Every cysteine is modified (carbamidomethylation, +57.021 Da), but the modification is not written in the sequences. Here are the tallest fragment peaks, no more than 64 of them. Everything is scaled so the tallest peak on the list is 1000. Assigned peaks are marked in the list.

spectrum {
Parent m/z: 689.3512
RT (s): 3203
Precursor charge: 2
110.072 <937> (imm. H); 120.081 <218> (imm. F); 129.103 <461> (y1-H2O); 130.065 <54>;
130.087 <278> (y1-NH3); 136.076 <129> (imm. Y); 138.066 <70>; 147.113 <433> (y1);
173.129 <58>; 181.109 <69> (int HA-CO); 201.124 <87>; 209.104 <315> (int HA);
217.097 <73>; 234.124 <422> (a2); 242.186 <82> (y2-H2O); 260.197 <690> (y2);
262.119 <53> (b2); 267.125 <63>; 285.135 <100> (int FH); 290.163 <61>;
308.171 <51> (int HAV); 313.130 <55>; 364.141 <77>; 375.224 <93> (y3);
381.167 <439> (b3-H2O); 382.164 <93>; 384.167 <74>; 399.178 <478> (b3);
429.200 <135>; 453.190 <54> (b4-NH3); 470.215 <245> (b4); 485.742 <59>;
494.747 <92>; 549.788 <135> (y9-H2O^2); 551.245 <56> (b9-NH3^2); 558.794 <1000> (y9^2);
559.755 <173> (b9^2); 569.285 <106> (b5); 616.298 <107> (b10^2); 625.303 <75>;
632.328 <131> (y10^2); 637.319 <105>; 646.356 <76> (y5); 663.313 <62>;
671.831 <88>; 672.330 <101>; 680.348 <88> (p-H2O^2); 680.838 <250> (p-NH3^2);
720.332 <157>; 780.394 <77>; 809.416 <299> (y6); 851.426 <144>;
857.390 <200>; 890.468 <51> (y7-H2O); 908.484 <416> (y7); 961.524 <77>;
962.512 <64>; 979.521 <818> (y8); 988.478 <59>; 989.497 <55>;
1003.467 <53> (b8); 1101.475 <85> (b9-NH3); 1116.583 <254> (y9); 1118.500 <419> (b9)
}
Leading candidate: NFHAVYRDDLK
Confidence: 99%
Mods: none
Precursor error: +3.0 ppm
Bonds covered: 9 of 10
Source protein: Protein S100-A8 (S100A8, P05109)
Observed mass: 1376.688 Da
Order not shown by the fragments: R7-D8

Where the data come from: The sample originates from Homo sapiens. Sample details: method: Q Exactive, LC-MS/MS. Fragmented by HCD.